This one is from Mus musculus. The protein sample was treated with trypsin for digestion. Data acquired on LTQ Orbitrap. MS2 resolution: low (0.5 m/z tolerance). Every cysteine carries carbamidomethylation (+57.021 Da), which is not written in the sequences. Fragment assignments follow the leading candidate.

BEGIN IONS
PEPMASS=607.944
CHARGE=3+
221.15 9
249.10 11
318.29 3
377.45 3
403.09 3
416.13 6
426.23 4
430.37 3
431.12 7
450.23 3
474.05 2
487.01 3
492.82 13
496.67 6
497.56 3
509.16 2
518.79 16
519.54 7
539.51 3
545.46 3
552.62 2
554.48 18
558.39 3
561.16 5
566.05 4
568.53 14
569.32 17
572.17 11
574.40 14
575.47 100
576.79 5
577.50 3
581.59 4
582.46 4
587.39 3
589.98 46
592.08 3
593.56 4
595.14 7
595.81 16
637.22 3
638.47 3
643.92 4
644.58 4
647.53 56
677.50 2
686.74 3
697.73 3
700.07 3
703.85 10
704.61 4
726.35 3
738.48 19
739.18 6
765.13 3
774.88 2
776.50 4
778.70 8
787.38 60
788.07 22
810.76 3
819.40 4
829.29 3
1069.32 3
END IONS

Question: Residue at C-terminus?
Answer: Arginine (R)

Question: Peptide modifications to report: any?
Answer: Yes. Mods: phosphorylation on S3.

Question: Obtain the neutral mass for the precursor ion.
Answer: 1820.810 Da, from (m/z − 1.00728) × 3.

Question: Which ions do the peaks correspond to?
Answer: y10++ at 518.79, y11++ at 554.48, y12++ at 589.98, y15++ at 787.38, y16+++ at 574.40, b2 at 249.10, b10 at 1069.32, y15-H3PO4++ at 738.48, y15-H3PO4+++ at 492.82, b4-H3PO4 at 431.12, a2 at 221.15, y13++ or b12++ at 647.53, y14++ or b13++ at 703.85, y15-H2O++ or y15-NH3++ at 778.70, prec-H3PO4+++ at 575.47

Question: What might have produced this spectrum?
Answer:
1) TFS(ph)LDAAPADHSLGPSR (99%)